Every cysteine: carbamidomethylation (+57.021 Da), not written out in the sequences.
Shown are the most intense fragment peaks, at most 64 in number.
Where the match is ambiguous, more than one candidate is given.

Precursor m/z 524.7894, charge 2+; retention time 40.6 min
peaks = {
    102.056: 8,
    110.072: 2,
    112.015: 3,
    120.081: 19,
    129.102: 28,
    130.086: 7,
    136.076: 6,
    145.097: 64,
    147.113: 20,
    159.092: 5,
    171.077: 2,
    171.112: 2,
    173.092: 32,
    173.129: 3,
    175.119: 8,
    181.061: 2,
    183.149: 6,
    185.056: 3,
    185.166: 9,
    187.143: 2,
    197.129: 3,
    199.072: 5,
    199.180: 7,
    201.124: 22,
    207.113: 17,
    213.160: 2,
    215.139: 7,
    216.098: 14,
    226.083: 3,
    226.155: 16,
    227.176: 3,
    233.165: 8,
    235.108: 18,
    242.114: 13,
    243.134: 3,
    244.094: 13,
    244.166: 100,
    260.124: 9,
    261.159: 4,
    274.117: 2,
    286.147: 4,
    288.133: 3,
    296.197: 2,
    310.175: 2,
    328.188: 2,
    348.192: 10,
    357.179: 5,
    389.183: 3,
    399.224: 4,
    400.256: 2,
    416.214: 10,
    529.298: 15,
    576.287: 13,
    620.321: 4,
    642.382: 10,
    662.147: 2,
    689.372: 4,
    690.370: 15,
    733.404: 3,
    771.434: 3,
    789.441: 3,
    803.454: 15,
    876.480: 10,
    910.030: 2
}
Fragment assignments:
y1 +K: 147.11
y2 +P: 244.17
y4 +GD: 416.21
y5 +L: 529.30
y6 +I: 642.38
y8 +SF: 876.48
b2 +TA: 173.09
b3 +S: 260.12
y1-H2O: 129.10
y1-NH3: 130.09
y2-H2O: 226.16
y7-H2O: 771.43
b3-H2O: 242.11
b4-H2O: 389.18
a2: 145.10
int(LG): 171.11
int(IL-CO): 199.18
int(SF-CO): 207.11
int(IL): 227.18
int(FI-CO): 233.17
int(SF): 235.11
int(FI): 261.16
int(SFI): 348.19
int(ILGD): 399.22
Imm-F: 120.08
Interpretation: TASFILGDPK, 0.99
Mods: none; Molecular formula: C48H77N11O15; Precursor mass error: +4.0 ppm; Matched intensity: 67%; Bonds covered: 7 of 9; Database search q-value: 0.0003; Protein match: Alanine--tRNA ligase (alaS, S6A904); Protein positions: 289-298; Precursor neutral mass: 1047.564 Da; Residues the ladder does not order: T1-A2, G7-D8

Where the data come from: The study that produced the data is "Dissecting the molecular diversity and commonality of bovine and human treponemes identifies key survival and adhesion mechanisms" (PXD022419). Conditions of this sample: organism: Treponema pedis; material: cell pellet. Proteolysis: trypsin. MS/MS acquired on Q Exactive.